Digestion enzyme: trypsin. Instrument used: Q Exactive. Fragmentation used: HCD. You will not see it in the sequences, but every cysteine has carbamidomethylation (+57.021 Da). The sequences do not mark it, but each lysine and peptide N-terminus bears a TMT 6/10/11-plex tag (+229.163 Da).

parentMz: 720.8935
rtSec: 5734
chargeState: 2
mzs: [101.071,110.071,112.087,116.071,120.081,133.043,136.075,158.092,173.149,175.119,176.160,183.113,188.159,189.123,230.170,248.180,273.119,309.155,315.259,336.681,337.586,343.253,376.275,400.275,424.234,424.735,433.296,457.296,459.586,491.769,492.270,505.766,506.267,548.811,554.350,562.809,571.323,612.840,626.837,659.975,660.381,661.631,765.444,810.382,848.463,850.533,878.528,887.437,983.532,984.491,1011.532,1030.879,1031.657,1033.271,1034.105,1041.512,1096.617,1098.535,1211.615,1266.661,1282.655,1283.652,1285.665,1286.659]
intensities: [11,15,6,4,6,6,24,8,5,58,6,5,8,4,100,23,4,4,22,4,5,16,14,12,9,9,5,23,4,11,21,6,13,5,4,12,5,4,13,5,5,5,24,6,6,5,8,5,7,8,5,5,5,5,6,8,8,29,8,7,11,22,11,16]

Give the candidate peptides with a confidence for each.
IGGPPNICLDR
How sure: firm

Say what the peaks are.
y1 = 175.119 | y7 = 887.437 | y8 = 984.491 | y9 = 1041.512 | y10 = 1098.535 | b1 = 343.253 | b2 = 400.275 | b3 = 457.296 | b4 = 554.350 | b6 = 765.444 | b7 = 878.528 | b10 = 1266.661 | y1-17 = 158.092 | y2-17 = 273.119 | a1 = 315.259 | a7 = 850.533 | internal PPN = 309.155 | imm(R-17) = 112.087 | imm(C(cam)) = 133.043 | cleaved tag = 230.170

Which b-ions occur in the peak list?
b1, b2, b3, b4, b6, b7 and b10.